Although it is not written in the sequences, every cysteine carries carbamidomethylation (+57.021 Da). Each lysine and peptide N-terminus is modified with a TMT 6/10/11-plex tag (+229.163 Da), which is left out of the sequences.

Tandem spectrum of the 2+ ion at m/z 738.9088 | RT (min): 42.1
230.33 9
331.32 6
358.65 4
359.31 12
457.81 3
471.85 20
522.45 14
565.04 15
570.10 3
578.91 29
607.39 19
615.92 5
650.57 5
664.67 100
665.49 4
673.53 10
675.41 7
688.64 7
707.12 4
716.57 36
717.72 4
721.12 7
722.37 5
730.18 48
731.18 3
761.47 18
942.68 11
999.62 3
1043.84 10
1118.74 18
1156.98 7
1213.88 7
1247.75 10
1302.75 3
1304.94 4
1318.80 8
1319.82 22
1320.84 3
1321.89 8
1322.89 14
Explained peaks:
761.47 y7
1118.74 y8 +K
359.31 b1 +E
716.57 b2 +K
942.68 b4 +PE
471.85 b4++
1043.84 b5 +T
522.45 b5++
1156.98 b6 +L
578.91 b6++
1213.88 b7 +G
607.39 b7++
664.67 b8++ +N
331.32 a1
688.64 a2
730.18 parent-H2O++
717.72 b2 13C
Rank 1: EKPETLGNM - very high
Theoretical neutral mass: 1475.8060 Da | Mass error: -2.0 ppm | Share of listed intensity explained: 70% | Bonds covered: 7 of 8 | Protein's organism: Mus musculus | Precursor neutral mass: 1475.803 Da | Stretches of unproven order: P3-E4

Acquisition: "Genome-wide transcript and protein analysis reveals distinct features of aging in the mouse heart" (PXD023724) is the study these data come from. The analysed material came from Mus musculus. Cross-sectional aging study of hearts from genetically diverse Diversity Outbred mice at 6, 12 and 18 months of age, combining transcriptome and TMT proteome data to find age-related changes and genetic loci modulating them. Ten mice of mixed age and sex were labelled per TMT 10-plex batch, and each batch was fractionated. The sample: strain: Diversity Outbred; material: heart; mixed in run: 10 mice of ages 6, 12 and 18 months, both sexes. Proteolytic enzyme: trypsin. Note that the data were acquired on Orbitrap Fusion with CID fragmentation. Fragments were measured at unit resolution, so match them within 0.5 m/z.